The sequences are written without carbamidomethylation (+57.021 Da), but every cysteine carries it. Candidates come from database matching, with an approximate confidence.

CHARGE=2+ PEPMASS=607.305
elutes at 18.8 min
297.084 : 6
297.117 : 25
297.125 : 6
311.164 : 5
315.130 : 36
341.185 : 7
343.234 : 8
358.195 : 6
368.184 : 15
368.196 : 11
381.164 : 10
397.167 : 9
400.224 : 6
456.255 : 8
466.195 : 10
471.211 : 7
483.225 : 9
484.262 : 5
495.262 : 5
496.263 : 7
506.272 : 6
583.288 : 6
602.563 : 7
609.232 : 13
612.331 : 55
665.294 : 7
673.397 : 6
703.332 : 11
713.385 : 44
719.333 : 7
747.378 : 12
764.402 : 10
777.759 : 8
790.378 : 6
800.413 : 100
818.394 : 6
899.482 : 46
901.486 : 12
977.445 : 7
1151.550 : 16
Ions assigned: y3 343.234, y6 612.331, y7 713.385, y8 800.413, y9 899.482, b3 315.130, b3-H2O 297.117, b4-NH3 397.167
Candidates: {"EGQVSTPDGPVK": "very likely"}
PTMs: none
Intensity explained: 55%
Bonds covered: 5 of 11
Protein: Peptidyl-tRNA hydrolase (pth, B8GZU8)
Position in protein: 48-59
Termini: one end was not made by the enzyme

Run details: organism=Caulobacter vibrioides NA1000. Caulobacter vibrioides strains with mutated or truncated PcoB (outer membrane copper transporter) and PcoA were compared by proteomics of periplasmic/outer membrane fractions. The study asks how the PcoB N-terminal domain affects PcoA and PcoB abundance and stability. Sample details: strain: NA1000; medium: PYE. Proteins were cut into peptides with trypsin. Acquired on timsTOF Pro.